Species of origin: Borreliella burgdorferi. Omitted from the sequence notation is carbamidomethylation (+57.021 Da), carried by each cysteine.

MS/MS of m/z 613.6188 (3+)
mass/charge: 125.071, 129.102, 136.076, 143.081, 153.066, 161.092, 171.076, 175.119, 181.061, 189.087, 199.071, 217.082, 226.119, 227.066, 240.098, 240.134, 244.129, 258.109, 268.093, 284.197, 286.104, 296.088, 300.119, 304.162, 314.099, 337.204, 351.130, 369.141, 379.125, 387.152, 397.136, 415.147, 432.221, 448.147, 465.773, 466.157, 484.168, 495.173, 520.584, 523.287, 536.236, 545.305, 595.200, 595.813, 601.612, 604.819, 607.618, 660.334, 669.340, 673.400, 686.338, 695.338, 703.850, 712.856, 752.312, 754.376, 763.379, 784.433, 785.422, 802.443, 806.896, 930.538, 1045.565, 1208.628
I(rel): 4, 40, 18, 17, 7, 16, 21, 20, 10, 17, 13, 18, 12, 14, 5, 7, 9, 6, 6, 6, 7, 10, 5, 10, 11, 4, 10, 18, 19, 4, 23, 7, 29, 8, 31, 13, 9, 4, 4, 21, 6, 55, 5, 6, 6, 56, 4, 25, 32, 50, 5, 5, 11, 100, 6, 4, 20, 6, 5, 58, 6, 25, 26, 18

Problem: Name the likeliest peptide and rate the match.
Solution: [Glu->pyro-Glu]-EDSTSEYDKEKLQER
Reliability: near certain, 99%

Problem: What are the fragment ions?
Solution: 175.119 is y1, 304.162 is y2, 432.221 is y3, 545.305 is y4, 673.400 is y5, 337.204 is y5++, 802.443 is y6, 930.538 is y7, 465.773 is y7++, 1045.565 is y8, 523.287 is y8++, 1208.628 is y9, 604.819 is y9++, 669.340 is y10++, 712.856 is y11++, 763.379 is y12++, 806.896 is y13++, 227.066 is b2, 314.099 is b3, 415.147 is b4, 784.433 is y6-H2O, 785.422 is y6-NH3, 595.813 is y9-H2O++, 660.334 is y10-H2O++, 703.850 is y11-H2O++, 754.376 is y12-H2O++, 296.088 is b3-H2O, 397.136 is b4-H2O, 484.168 is b5-H2O, 199.071 is a2, 286.104 is a3, 387.152 is a4, 607.618 is precursor-H2O+++, 161.092 is internal-ST-CO, 171.076 is internal-ST-H2O, 189.087 is internal-ST, 217.082 is internal-SE, 240.098 is internal-QE-H2O, 244.129 is internal-DK, 258.109 is internal-QE, 495.173 is internal-SEYD, 536.236 is internal-EYDK, 136.076 is immonium Y

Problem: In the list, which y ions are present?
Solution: y1, y2, y3, y4, y5, y6, y7, y8, y9, y10, y11, y12 and y13.

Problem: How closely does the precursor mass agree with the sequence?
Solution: The theoretical value, m/z 613.6183, yields a relative error of +0.9 ppm.

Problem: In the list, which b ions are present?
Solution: b2, b3 and b4.

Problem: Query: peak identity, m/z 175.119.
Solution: m/z 175.119, ion y1, the last residue (R), charge 1+.